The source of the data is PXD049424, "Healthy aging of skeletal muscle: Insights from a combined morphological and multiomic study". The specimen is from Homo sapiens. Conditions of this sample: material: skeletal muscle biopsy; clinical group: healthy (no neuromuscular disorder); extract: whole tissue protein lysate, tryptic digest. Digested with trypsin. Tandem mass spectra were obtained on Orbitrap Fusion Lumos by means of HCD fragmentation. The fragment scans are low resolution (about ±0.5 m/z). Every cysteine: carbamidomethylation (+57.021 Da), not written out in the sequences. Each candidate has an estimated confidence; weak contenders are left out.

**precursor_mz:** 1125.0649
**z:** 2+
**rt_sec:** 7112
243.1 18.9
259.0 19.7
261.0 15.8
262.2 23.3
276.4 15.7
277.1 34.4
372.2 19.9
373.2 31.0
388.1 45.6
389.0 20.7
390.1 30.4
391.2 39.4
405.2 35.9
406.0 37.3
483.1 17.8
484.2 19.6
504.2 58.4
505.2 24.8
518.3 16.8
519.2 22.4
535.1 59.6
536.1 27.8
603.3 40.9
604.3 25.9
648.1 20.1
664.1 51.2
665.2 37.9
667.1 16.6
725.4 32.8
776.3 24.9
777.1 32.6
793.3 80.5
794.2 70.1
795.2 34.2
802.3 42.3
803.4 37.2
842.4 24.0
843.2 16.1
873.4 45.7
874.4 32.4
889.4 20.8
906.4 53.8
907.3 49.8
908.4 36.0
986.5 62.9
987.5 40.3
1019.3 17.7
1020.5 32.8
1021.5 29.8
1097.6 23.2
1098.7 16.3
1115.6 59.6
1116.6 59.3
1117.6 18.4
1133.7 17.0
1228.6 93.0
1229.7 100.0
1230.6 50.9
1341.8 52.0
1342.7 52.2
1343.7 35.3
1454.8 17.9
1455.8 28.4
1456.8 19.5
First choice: QFEMEELILELAAQ(deam)VLEDK [60%] or QFEMEELILELAAQVLEDK selected as M+1 [20%]
Deamidation and a 13C precursor both add about 1 Da.
What each peak is (best match): {"b2-NH3": 259.0, "y2": 262.2, "b3-NH3": 388.1, "y3": 391.2, "b3": 405.2, "y4": 504.2, "y4 isotope": 505.2, "b4-H2O": 518.3, "b4-NH3": 519.2, "y5": 603.3, "b5-NH3": 648.1, "b6-H2O": 776.3, "y14++": 793.3, "y7": 803.4, "b7-H2O": 889.4, "y9": 987.5, "b8": 1020.5, "b9": 1133.7, "y11": 1229.7, "y11 isotope": 1230.6, "y12": 1342.7, "y12 isotope": 1343.7, "y13": 1455.8, "y13 isotope": 1456.8}